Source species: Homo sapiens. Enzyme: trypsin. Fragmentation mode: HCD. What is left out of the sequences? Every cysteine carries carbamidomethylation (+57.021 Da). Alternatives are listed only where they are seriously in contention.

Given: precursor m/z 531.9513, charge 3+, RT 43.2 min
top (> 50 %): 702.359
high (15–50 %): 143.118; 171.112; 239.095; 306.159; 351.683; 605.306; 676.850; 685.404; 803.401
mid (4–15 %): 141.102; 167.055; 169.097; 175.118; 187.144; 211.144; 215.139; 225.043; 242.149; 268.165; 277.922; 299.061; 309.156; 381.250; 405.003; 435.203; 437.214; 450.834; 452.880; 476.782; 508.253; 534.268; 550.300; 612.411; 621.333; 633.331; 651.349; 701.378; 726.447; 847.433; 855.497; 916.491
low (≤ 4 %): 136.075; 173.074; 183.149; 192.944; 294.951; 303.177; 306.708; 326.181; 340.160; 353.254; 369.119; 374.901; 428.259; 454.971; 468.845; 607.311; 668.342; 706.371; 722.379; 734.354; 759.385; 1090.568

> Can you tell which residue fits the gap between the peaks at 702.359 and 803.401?
Here the gap is 101.042, a match for threonine (T) with its residue mass of 101.048.

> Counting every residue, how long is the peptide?
It contains 15 residues.

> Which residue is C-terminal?
R, that is, arginine.

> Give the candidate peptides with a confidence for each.
1. AVAPPNQLTPAVQ(deam)MR: confident, 99%

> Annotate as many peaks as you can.
y1	175.118
y2	306.159
y3	435.203
y4	534.268
y5	605.306
y6	702.359
y6^2+	351.683
y7	803.401
y8	916.491
y12^2+	676.850
b2	171.112
b3	242.149
b6	550.300
y12-NH3^2+	668.342
a2	143.118
internal AP-CO	141.102
internal AP	169.097
internal LT-CO	187.144
internal LT	215.139
internal VAP	268.165
internal PPN	309.156
internal PNQ	340.160
internal PPNQ	437.214

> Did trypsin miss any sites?
The peptide contains none.

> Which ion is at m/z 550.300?
The ion at m/z 550.300 is b6, corresponding to the first 6 residues (AVAPPN), charge 1+.